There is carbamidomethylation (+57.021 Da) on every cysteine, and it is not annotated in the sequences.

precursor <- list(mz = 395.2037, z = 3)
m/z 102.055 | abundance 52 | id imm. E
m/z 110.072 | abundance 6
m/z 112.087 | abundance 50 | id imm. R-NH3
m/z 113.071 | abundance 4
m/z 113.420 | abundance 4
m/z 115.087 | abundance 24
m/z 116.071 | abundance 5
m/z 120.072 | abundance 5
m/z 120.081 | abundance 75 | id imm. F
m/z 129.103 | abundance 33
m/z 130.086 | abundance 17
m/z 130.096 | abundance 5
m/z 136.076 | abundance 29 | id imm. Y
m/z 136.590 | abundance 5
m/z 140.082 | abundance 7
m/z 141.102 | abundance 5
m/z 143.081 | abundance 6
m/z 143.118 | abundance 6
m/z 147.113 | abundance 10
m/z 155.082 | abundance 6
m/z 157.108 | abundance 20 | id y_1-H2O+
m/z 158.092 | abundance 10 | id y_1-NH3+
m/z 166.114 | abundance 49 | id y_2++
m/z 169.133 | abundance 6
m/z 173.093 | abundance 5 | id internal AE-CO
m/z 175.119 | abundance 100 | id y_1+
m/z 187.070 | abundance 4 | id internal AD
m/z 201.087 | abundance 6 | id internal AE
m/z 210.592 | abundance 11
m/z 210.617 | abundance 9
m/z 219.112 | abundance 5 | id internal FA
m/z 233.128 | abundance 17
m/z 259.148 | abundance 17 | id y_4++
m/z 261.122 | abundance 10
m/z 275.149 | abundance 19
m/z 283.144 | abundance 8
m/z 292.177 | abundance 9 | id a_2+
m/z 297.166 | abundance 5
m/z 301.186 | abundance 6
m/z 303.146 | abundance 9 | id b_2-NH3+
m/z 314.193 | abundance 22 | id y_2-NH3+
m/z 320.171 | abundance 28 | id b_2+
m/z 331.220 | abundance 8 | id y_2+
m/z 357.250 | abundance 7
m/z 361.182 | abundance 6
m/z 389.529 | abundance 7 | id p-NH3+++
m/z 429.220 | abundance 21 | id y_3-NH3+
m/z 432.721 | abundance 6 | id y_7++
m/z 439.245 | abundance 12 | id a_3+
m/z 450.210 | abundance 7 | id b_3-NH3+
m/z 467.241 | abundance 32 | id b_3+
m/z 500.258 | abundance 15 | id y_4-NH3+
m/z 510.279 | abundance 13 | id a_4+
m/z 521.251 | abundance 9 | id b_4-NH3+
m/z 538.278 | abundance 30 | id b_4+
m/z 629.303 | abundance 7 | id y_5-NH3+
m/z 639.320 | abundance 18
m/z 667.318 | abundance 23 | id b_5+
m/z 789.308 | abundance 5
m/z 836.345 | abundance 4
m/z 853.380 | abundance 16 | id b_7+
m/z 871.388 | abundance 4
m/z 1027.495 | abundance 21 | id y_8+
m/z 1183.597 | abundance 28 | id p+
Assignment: RYFAEADRR, 0.99
Elemental formula: C51H78N18O15 | Calculated mass: 1182.5894 Da | Precursor error: -0.1 ppm | Backbone bonds with an ion: 7 of 8 | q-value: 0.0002 | Species: Cupriavidus necator | Precursor neutral mass: 1182.589 Da | Order taken from the database: A6-D7

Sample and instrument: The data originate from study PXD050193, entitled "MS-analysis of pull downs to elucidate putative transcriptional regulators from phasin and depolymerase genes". Organism: Cupriavidus necator H16. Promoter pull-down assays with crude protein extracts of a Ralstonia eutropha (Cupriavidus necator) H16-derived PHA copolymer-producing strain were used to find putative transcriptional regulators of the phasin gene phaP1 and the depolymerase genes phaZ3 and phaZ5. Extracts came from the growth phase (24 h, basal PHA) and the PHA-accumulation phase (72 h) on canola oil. Sample details: strain: Re2058/pCB113 (derived from H16); material: promoter pull-down eluate from crude protein extract; medium: mineral salts medium with canola oil and urea; treatment: promoter DNA pull-down. Proteins were cut into peptides with trypsin. Spectra were acquired on Q Exactive HF. These are deconvoluted peaks, so an ion of higher charge, the precursor included, can appear at its 1+ m/z.